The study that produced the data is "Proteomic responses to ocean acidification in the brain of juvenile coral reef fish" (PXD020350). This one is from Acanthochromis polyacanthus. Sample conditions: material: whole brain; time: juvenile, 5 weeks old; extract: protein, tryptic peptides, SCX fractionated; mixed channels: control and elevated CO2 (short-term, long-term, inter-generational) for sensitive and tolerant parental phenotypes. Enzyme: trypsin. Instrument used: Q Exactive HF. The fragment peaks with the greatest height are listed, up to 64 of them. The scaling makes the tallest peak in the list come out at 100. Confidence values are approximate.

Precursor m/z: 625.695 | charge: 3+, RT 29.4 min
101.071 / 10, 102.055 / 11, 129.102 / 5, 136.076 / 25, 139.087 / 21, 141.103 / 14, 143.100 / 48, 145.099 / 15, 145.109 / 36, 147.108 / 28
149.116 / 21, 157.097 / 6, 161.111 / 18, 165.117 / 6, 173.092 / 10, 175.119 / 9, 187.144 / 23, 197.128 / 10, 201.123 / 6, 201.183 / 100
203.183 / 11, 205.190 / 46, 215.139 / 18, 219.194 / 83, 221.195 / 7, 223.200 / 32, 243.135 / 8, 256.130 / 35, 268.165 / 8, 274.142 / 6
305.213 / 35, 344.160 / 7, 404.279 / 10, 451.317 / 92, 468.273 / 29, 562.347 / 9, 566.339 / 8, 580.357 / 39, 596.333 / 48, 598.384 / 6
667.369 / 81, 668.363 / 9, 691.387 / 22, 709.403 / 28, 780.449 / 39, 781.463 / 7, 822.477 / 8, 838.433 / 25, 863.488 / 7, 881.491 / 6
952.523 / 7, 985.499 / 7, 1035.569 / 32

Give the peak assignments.
101.071 → imm(Q)
102.055 → imm(E)
136.076 → imm(Y)
305.213 → cleaved tag
451.317 → y1
468.273 → b1
562.347 → y2-H2O
580.357 → y2
596.333 → b2
667.369 → b3
691.387 → y3-H2O
709.403 → y3
780.449 → b4
822.477 → y4
863.488 → b5-H2O
881.491 → b5
952.523 → b6
1035.569 → b7-H2O

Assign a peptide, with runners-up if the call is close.
* [iTRAQ8plex]-YQAITATLEEK[iTRAQ8plex] - 0.99

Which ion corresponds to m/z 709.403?
m/z: 709.403 | Ion: y3 | Description: the last 3 residues (EEK), charge 1+

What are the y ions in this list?
y1, y2, y3 and y4.

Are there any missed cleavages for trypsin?
No, none.